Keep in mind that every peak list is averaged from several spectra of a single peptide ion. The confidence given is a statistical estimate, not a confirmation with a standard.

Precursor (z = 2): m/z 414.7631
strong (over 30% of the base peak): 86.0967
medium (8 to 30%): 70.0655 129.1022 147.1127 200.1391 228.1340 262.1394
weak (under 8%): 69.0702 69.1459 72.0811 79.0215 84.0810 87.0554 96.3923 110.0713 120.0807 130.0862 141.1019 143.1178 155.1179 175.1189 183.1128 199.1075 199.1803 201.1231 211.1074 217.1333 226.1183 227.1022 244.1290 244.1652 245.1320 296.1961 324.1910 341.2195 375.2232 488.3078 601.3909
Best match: QVILLDK - 55% or INILIDK - 35%
Peak annotations, assuming the first: 72.08 is imm(V) | 84.08 is imm(K-NH3) | 86.10 is imm(L/I) | 129.10 is y1-H2O | 130.09 is y1-NH3 | 147.11 is y1 | 200.14 is a2 | 211.11 is b2-NH3 | 228.13 is b2 | 244.13 is y2-H2O | 262.14 is y2 | 324.19 is b3-NH3 | 341.22 is b3 | 375.22 is y3 | 488.31 is y4 | 601.39 is y5

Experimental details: Origin (species): Escherichia coli. Fragmentation: HCD.